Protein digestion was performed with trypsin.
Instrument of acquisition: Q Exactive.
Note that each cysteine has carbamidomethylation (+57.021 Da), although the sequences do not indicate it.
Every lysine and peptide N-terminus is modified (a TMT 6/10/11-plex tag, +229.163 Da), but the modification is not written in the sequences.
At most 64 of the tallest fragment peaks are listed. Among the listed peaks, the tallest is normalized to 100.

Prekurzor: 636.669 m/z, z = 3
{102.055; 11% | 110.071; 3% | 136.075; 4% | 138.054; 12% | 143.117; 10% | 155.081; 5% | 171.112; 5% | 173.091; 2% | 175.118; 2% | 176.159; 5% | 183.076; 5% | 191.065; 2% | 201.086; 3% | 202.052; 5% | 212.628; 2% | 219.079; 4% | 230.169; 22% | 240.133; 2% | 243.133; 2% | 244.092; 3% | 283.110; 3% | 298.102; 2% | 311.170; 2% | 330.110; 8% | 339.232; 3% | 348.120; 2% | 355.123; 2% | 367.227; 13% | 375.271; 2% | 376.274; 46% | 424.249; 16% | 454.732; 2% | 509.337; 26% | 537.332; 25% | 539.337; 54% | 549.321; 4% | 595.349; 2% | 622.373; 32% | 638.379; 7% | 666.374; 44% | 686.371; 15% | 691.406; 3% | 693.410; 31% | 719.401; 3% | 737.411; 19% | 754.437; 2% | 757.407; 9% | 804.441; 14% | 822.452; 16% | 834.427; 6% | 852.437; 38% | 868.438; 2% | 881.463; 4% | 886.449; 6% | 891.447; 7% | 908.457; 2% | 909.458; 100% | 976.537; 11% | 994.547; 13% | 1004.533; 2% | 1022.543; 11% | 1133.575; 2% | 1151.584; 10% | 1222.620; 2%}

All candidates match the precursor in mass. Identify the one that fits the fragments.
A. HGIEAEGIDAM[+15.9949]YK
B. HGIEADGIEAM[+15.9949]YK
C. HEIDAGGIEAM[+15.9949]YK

Answer B: HGIEADGIEAM[+15.9949]YK. Match counts for b and y ions: 12 for A, 16 for B and 11 for C.

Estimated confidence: confident
Peaks accounted for: imm(E) at 102.055, imm(H) at 110.071, imm(Y) at 136.075, int. GI-CO at 143.117, int. GI at 171.112, int. EA-CO at 173.091, int. EA-H2O at 183.076, int. EA at 201.086, b_2++ at 212.628, int. AM[+15.9949] at 219.079, whole tag at 230.169, int. IE at 243.133, int. ADG at 244.092, int. EAM[+15.9949]-H2O at 330.110, a_1+ at 339.232, int. EAM[+15.9949] at 348.120, b_1+ at 367.227, y_1+ at 376.274, b_2+ at 424.249, a_3+ at 509.337, b_3+ at 537.332, y_2+ at 539.337, y_3-CH4SO+ at 622.373, a_4+ at 638.379, b_4+ at 666.374, y_3+ at 686.371, y_4-CH4SO+ at 693.410, b_5-H2O+ at 719.401, b_5+ at 737.411, y_4+ at 757.407, y_5-CH4SO+ at 822.452, b_6-H2O+ at 834.427, b_6+ at 852.437, y_5-H2O+ at 868.438, a_7+ at 881.463, y_5+ at 886.449, b_7-H2O+ at 891.447, b_7+ at 909.458, a_8+ at 994.547, b_8-H2O+ at 1004.533, b_8+ at 1022.543, b_9-H2O+ at 1133.575, b_9+ at 1151.584, b_10+ at 1222.620